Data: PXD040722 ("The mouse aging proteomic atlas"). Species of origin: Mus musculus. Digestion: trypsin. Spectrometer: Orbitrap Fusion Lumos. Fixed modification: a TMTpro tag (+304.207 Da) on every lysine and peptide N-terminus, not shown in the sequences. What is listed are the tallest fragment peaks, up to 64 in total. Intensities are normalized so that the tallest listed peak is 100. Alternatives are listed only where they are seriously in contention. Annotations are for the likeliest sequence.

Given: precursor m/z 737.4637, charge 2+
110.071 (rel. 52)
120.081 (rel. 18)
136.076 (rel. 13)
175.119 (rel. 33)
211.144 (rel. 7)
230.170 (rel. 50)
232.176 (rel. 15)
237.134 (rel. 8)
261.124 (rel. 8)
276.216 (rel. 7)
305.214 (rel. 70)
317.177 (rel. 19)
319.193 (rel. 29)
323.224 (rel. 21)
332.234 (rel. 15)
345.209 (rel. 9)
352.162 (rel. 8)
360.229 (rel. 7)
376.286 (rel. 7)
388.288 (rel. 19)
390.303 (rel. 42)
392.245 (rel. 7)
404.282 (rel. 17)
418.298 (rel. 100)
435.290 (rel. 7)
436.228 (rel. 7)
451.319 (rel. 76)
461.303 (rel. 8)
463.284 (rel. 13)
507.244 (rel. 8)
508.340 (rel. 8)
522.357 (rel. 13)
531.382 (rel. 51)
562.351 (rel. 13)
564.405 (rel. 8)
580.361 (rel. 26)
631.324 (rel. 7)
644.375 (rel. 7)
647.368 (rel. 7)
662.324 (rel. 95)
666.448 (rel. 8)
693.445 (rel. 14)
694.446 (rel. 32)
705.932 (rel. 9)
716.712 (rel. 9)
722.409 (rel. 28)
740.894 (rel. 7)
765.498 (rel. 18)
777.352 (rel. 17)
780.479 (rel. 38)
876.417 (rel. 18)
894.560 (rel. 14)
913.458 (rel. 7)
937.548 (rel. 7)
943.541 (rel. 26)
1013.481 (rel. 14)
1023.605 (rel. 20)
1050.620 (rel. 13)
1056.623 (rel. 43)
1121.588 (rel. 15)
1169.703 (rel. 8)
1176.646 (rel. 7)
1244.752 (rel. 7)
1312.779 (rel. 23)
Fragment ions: 451.319 y(1) +K, 580.361 y(2) +E, 693.445 y(3) +L, 780.479 y(4) +S, 943.541 y(5) +Y, 1056.623 y(6) +L, 418.298 b(1) +I, 531.382 b(2) +L, 694.446 b(3) +Y, 894.560 b(5) +SL, 1023.605 b(6) +E, 562.351 y(2)-H2O, 390.303 a(1), 666.448 a(3), 136.076 immonium Y, 305.214 intact tag
Match: ILYSLEK - 0.99
Modifications: only the fixed ones
Formula: C57[13C]14H118N10[15N]4O18
Precursor error: +2.0 ppm
Share of listed intensity explained: 44%
Bond coverage: 6 of 6
Source protein: Double-stranded RNA-specific adenosine deaminase (Adar, Q99MU3)
Protein's organism: Mus musculus
Measured neutral mass: 1472.913 Da
Residues the ladder does not order: none